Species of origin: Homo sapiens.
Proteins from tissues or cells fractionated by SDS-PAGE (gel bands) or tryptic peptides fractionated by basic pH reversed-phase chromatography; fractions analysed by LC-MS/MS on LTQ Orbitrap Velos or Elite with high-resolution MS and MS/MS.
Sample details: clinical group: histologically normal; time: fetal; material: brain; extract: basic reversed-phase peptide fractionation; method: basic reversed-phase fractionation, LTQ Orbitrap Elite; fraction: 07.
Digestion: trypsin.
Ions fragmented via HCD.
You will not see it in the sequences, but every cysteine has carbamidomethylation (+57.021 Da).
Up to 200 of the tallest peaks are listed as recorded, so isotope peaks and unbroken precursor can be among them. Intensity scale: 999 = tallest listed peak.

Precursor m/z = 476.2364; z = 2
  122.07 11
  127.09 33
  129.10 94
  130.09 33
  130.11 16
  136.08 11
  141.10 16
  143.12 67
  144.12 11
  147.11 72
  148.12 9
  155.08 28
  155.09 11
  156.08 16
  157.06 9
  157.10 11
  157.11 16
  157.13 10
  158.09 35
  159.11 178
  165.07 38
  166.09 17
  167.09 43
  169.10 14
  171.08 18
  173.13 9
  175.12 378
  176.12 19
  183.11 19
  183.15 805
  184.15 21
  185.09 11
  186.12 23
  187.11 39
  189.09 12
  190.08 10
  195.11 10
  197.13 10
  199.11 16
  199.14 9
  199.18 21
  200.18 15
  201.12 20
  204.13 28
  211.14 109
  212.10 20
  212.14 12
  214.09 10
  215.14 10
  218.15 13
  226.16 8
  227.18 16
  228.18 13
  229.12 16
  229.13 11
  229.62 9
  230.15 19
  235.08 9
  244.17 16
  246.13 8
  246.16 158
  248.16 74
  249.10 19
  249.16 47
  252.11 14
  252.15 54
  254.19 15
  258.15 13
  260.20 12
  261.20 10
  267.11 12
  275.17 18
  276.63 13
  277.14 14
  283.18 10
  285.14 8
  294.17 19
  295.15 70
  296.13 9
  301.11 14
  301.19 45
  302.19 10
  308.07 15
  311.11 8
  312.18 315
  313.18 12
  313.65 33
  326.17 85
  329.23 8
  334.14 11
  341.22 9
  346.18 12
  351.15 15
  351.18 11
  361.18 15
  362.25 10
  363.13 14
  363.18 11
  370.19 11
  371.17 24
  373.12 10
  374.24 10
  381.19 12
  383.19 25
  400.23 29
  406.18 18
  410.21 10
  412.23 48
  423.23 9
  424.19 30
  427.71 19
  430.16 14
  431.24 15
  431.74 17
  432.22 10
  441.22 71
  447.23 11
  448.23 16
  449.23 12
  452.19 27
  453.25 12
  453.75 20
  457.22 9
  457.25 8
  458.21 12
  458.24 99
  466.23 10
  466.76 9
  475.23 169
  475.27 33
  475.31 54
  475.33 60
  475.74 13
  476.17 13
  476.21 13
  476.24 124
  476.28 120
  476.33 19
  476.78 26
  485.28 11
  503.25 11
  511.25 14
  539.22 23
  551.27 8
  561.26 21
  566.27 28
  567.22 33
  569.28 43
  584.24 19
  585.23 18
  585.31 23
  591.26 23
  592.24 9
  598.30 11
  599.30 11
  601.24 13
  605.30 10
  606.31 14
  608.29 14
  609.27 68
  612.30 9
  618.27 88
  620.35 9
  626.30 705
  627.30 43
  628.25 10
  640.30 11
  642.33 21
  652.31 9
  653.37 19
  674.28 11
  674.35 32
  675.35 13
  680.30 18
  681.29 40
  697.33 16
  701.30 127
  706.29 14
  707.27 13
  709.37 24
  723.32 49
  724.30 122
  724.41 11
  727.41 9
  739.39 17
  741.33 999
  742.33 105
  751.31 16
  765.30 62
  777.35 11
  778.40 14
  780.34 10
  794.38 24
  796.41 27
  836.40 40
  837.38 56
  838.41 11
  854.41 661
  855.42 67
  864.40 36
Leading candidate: PLDGQEHR, confident, 99%
Explained intensity: 59%; Source protein: Chromodomain-helicase-DNA-binding protein 3 (CHD3, Q12873); Protein positions: 1655-1662; Organism: Homo sapiens; Neutral mass: 950.458 Da
Fragment matches: 157.11 = y1-H2O, 158.09 = y1-NH3, 175.12 = y1, 176.12 = y1 isotope, 183.15 = a2, 184.15 = a2 isotope, 201.12 = internal-LD-CO, 211.14 = b2, 229.12 = internal-LD, 249.10 = internal-EH-H2O, 267.11 = internal-EH, 276.63 = y4-NH3 2+, 285.14 = y4 2+, 294.17 = y2-H2O, 295.15 = y2-NH3, 301.11 = internal-DGQ, 312.18 = y2, 313.18 = y2 isotope, 313.65 = y5 2+, 326.17 = b3, 371.17 = y6 2+, 383.19 = b4, 424.19 = y3-NH3, 427.71 = y7 2+, 430.16 = internal-DGQE, 441.22 = y3, 452.19 = internal-GQEH, 476.24 = precursor 2+, 511.25 = b5, 551.27 = y4-H2O, 569.28 = y4, 608.29 = y5-H2O, 609.27 = y5-NH3, 626.30 = y5, 627.30 = y5 isotope, 640.30 = b6, 723.32 = y6-H2O, 724.30 = y6-NH3, 741.33 = y6, 742.33 = y6 isotope, 777.35 = b7, 836.40 = y7-H2O, 837.38 = y7-NH3, 854.41 = y7, 855.42 = y7 isotope